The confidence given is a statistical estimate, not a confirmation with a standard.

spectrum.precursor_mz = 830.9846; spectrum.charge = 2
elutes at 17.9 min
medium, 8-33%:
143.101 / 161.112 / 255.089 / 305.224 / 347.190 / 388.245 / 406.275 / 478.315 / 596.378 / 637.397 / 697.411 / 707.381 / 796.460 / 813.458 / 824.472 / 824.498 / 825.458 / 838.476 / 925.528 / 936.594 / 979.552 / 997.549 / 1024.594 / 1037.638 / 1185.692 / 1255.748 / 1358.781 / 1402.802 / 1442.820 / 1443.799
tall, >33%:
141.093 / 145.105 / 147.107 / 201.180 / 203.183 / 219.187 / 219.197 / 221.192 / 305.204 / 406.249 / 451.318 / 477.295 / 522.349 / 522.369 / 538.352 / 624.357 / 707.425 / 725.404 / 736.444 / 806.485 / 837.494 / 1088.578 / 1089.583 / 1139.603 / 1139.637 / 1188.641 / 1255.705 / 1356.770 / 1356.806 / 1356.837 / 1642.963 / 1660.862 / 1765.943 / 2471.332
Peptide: [+304.2054]-TAFTVTVDAK[+304.2054]
Conf.: 0.99
Elemental formula: C61[13C]14H125N17[15N]2O22 | Calculated mass: 1659.9657 Da | Precursor mass error: -6.6 ppm | Matched intensity: 26% | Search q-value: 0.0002
Explained peaks: 451.318 (y1), 522.349 (y2), 736.444 (y4), 837.494 (y5), 1255.705 (y9), 477.295 (b2), 624.357 (b3), 725.404 (b4), 824.472 (b5), 925.528 (b6), 1024.594 (b7), 1139.637 (b8), 806.485 (b5-H2O), 596.378 (a3), 697.411 (a4)

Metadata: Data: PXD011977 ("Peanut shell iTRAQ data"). The sample derives from Arachis hypogaea. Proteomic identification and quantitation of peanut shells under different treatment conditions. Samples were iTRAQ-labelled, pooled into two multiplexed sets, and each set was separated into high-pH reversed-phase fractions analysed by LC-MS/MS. Experimental condition: run type: fraction series; material: shell; extract: high-pH reversed-phase peptide fraction; itraq channels: mixed treatment conditions. Cleavage enzyme: trypsin. Measured on TripleTOF 5600.